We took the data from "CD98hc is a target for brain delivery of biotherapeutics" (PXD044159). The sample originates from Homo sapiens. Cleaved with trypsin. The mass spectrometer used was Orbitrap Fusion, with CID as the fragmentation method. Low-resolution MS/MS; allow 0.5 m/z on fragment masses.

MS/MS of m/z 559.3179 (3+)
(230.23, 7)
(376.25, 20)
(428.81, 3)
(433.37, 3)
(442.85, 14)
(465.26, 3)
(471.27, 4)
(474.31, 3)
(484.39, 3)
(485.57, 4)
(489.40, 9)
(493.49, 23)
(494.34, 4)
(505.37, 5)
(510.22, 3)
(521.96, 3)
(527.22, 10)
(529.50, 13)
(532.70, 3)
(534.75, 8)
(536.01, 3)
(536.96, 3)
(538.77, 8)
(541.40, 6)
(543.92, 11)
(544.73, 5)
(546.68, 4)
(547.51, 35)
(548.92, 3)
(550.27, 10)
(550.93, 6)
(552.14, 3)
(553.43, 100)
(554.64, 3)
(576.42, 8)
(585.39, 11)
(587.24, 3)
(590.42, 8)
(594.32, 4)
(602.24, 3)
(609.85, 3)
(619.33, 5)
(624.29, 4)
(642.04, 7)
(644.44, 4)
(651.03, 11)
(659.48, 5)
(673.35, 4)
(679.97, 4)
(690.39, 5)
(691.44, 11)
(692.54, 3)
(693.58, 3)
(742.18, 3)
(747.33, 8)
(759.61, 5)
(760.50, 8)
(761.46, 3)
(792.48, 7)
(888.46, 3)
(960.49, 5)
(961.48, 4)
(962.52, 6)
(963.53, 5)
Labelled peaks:
* 376.25 = y1+
* 489.40 = y2+
* 590.42 = y3+
* 691.44 = y4+
* 792.48 = y5+
* 465.26 = y6++
* 529.50 = y8++
* 659.48 = y10++
* 619.33 = b3+
* 747.33 = b5+
* 442.85 = b6++
* 493.49 = b7++
* 543.92 = b8++
* 594.32 = b9++
* 651.03 = b10++
* 585.39 = b9-H2O++
* 553.43 = prec-H2O+++
* 692.54 = y4+ isotope
Call: (+229.16)-EYPGAHTTTIK(+229.16), confident
Mods: a TMT 6/10/11-plex tag on the N-terminus and a TMT 6/10/11-plex tag on K11; Molecular formula: C70[13C]8H124N16[15N]2O22; Calculated monoisotopic mass: 1674.9347 Da; Precursor mass error: -1.7 ppm; Matched intensity: 52%; Bond coverage: 8 of 10; Protein: Glutamate receptor 2 (GRIA2, P42262); Organism: Homo sapiens; Order not fixed by the main ion series: Y2-P3, G4-A5